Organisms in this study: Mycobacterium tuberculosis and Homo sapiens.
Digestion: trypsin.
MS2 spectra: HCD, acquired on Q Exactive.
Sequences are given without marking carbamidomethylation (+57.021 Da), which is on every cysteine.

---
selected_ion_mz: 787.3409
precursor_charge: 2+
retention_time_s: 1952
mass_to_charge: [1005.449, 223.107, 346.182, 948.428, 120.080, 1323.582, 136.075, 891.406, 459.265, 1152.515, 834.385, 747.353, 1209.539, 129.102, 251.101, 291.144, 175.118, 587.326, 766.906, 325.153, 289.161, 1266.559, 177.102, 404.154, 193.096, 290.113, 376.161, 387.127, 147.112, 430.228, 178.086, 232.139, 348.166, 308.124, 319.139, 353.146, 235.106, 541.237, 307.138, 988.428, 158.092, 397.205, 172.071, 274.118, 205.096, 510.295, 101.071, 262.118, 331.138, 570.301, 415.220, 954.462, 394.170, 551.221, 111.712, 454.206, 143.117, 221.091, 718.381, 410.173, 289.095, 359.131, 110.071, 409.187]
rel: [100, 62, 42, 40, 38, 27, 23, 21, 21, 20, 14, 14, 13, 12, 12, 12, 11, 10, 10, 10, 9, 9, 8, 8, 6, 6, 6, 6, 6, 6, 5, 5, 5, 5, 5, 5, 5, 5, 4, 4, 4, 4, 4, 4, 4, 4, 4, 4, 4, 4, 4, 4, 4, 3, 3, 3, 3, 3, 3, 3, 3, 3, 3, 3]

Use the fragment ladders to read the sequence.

Neutral precursor mass: 1572.667 Da, from m/z 787.3409 at charge 2+.

In the y series, reading runs from the C-terminus and begins at water plus a proton (19.018):
y1 175.118: +156.100 = R
y2 232.139: +57.021 = G
y3 289.161: +57.022 = G
y4 346.182: +57.021 = G
y5 459.265: +113.083 = L/I
y6 587.326: +128.061 = Q
y7 747.353: +160.027 = C(+57.02)
y8 834.385: +87.032 = S
y9 891.406: +57.021 = G
y10 948.428: +57.022 = G
y11 1005.449: +57.021 = G
y12 1152.515: +147.066 = F
y13 1209.539: +57.024 = G
y14 1266.559: +57.020 = G
y15 1323.582: +57.023 = G
How far from the last y ion to MH+? 250.09 = a gap that fits S + Y (order open)

b series from the N-terminal end, starting value H+ (1.007):
b2 251.101: +250.094 = a gap that fits S + Y (order open)
b3 308.124: +57.023 = G

Reading, N- to C-terminus: (250.094 Da)GGGFGGGSCQLGGGR (unresolved stretches are given as masses). Any L could be I.

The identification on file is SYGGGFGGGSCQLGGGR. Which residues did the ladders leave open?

- SY: calculated 250.095, observed 250.094
Calculated mass 1572.674 Da; observed 1572.667 Da.

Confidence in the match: 0.99
Ions assigned: {"immonium Q": 101.071, "immonium F": 120.080, "immonium Y": 136.075, "y1-NH3": 158.092, "internal GGG": 172.071, "y1": 175.118, "internal GF-CO": 177.102, "internal YG-CO": 193.096, "internal GF": 205.096, "internal YG": 221.091, "a2": 223.107, "y2": 232.139, "b2": 251.101, "internal GGF": 262.118, "internal CQ": 289.095, "y3": 289.161, "b3-H2O": 290.113, "b3": 308.124, "internal GGGF": 319.139, "y4": 346.182, "b5-H2O": 404.154, "y8-NH3^2+": 409.187, "y5": 459.265, "b6-H2O": 551.221, "y6-NH3": 570.301, "y6": 587.326, "y7": 747.353, "y8": 834.385, "y9": 891.406, "y10": 948.428, "y11-NH3": 988.428, "y11": 1005.449, "y12": 1152.515, "y13": 1209.539, "y14": 1266.559, "y15": 1323.582}